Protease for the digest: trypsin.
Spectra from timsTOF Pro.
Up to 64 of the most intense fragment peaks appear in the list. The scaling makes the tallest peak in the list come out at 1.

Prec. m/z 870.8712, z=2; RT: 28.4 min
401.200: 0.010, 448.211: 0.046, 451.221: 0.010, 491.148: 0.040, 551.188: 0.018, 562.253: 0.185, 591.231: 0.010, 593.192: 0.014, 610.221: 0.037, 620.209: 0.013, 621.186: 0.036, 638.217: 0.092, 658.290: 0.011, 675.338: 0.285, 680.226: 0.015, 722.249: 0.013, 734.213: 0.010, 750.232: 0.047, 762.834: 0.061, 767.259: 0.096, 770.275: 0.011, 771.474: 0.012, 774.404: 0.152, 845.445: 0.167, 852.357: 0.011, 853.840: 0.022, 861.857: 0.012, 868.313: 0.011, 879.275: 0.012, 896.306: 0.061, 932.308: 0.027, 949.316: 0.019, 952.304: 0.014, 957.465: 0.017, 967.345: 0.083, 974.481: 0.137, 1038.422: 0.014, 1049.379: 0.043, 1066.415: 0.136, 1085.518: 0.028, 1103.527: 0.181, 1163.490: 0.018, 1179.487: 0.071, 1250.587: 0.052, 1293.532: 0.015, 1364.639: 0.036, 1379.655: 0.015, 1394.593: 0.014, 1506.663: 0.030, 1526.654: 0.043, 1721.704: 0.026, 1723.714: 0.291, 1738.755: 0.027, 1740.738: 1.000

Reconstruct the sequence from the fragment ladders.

With a charge of 2+, the precursor at m/z 870.8712 amounts to 1739.728 Da as a neutral molecule.

The y-ion series, read from the C-terminus, with a start of 19.018 (water plus a proton):
y 448.211: +429.193 = a gap, left open
y 562.253: +114.042 = N
y 675.338: +113.085 = L/I
y 774.404: +99.066 = V
y 845.445: +71.041 = A
y 974.481: +129.036 = E
y 1103.527: +129.046 = E
y 1250.587: +147.060 = F
y 1364.639: +114.052 = N
Remaining mass between the last y ion and MH+: 376.10 = a gap, left open

Starting from a proton (1.007), the b series reads from the N-terminus:
b 491.148: +490.141 = a gap, left open
b 638.217: +147.069 = F
b 767.259: +129.042 = E
b 896.306: +129.047 = E
b 967.345: +71.039 = A
b 1066.415: +99.070 = V
b 1179.487: +113.072 = L/I
b 1293.532: +114.045 = N
b 1394.593: +101.061 = T
From the final b ion to the whole peptide (MH+ minus water): 328.13 = a gap, left open

These steps get as far as {376.10}NFEEAVLNT{328.13}, leaving the gaps open. Any L could be I.

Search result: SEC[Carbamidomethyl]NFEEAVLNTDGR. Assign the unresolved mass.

Gap 376.10 -> SEC[Carbamidomethyl] (376.105)
Gap 328.13 -> DGR (328.150)
Peptide mass: 1739.742 Da (calculated).

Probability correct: 0.99
Labelled peaks:
| m/z | ion |
|---|---|
| 1740.738 | precursor |
| 675.338 | y6 |
| 562.253 | y5 |
| 1103.527 | y10 |
| 845.445 | y8 |
| 774.404 | y7 |
| 974.481 | y9 |
| 1066.415 | b9 |
| 767.259 | b6 |
| 638.217 | b5 |
| 967.345 | b8 |
| 1179.487 | b10 |
| 896.306 | b7 |
| 762.834 | y13++ |
| 1250.587 | y11 |
| 750.232 | b6-NH3 |
| 448.211 | y4 |
| 1049.379 | b9-NH3 |
| 491.148 | b4 |
| 610.221 | a5 |
| 1364.639 | y12 |
| 621.186 | b5-NH3 |
| 1506.663 | y13-H2O |
| 1085.518 | y10-H2O |
| 949.316 | b8-H2O |
| 551.188 | internal EC[Carbamidomethyl]NF |
| 957.465 | y9-NH3 |
| 1293.532 | b11 |
| 1394.593 | b12 |
| 620.209 | b5-H2O |
| 861.857 | precursor-H2O++ |
| 879.275 | b7-NH3 |
| 868.313 | a7 |